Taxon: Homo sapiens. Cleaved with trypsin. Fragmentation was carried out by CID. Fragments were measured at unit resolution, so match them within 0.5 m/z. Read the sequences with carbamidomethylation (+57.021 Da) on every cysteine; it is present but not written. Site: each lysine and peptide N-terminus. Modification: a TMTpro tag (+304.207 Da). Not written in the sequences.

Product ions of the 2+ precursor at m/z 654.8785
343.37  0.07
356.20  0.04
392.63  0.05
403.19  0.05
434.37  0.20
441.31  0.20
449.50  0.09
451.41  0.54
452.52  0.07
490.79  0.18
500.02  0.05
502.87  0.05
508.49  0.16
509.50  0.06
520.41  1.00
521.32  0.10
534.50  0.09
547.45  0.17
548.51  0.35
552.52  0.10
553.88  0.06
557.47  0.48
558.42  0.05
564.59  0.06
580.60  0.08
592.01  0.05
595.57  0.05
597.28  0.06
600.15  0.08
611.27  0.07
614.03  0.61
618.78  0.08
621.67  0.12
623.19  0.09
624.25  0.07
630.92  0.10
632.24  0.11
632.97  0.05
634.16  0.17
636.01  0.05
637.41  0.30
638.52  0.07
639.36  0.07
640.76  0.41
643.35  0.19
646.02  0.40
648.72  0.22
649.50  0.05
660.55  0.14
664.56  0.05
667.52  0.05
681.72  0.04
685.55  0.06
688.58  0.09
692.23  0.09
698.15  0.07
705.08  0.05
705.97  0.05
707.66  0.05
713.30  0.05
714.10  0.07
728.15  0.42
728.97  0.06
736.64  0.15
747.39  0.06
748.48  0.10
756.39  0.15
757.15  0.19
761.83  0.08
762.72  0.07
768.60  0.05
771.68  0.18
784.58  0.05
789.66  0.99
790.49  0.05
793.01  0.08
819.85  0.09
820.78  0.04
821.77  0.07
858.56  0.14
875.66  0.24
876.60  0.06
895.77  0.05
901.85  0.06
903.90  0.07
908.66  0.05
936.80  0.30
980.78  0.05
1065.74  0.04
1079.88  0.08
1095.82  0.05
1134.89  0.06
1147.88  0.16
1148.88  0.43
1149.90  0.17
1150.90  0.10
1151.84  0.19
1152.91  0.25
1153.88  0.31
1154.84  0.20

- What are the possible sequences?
  EILEFPTR (high)

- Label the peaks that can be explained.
  b1 434.37
y4 520.41
y4 M+1 521.32
b2 547.45
precursor-H2O++ 646.02
b3 660.55
b4 789.66
b4 M+1 790.49
y7-NH3 858.56
y7 875.66
y7 M+1 876.60
a5 908.66
b5 936.80
b7 1134.89

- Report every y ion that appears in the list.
  y4 and y7.

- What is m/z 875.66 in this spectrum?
  m/z 875.66 is assigned as y7, that is, the last 7 residues (ILEFPTR), charge 1+.

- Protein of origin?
  Dedicator of cytokinesis protein 8 (DOCK8, Q8NF50), residues 543 to 550.